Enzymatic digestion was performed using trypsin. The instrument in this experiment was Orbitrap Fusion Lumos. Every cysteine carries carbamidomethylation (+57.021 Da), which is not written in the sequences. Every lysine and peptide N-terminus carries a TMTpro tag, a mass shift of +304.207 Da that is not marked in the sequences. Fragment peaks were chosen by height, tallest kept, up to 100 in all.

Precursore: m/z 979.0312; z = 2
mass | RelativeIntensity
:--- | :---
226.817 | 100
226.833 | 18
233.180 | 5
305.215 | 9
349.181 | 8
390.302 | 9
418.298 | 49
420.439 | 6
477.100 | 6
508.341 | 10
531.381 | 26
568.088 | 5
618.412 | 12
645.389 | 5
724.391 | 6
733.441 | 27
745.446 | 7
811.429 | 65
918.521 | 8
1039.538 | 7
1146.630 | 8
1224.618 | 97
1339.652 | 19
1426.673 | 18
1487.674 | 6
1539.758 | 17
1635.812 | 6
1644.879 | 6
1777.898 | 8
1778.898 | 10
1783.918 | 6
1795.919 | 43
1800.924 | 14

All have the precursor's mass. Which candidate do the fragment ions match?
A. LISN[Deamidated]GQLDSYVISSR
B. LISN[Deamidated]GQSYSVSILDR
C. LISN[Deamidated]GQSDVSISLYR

A, namely LISN[Deamidated]GQLDSYVISSR. Series b and y, matched ions: 14 for A, 10 for B and 10 for C.

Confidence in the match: 0.99
Fragment assignments:
m/z 305.215: whole tag
m/z 349.181: y3
m/z 390.302: a1
m/z 418.298: b1
m/z 531.381: b2
m/z 618.412: b3
m/z 724.391: y6
m/z 733.441: b4
m/z 811.429: y7
m/z 918.521: b6
m/z 1039.538: y9
m/z 1146.630: b8
m/z 1224.618: y11
m/z 1339.652: y12
m/z 1426.673: y13
m/z 1539.758: y14